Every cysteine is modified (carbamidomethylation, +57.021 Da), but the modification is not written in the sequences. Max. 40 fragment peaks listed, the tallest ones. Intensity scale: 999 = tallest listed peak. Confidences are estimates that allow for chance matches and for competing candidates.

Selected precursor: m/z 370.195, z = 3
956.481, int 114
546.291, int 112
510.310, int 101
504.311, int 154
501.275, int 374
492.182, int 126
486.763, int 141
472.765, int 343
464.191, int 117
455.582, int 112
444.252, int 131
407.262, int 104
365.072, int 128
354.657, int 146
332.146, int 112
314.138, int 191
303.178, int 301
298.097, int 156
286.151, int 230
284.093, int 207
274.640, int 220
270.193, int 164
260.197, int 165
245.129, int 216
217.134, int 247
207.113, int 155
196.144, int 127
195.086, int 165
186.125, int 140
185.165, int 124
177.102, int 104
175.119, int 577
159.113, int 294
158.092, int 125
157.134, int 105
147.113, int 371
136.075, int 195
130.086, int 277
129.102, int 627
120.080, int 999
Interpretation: LCHGHPFLK, firm, 99%
Modified residues: only the fixed ones
Molecular formula: C51H77N15O11S
Theoretical neutral mass: 1107.5648 Da
Explained intensity: 32%
Backbone bonds with an ion: 4 of 8
From protein: Acetyl-coenzyme A thioesterase (Acot12, Q9DBK0)
Taxon: Mus musculus
Precursor neutral mass: 1107.563 Da
Peak labels: y1 = 147.113, y2 = 260.197, y3 = 407.262, y4 = 504.311, y1-H2O = 129.102, y1-NH3 = 130.086, internal HGH = 332.146, immonium F = 120.080

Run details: Sample source (organism): Mus musculus. The sample: material: liver; extract: carbamyl-lysine peptide immunoenrichment. Protease: trypsin. Peptides were fragmented with HCD and the spectra were recorded on Orbitrap Fusion Lumos.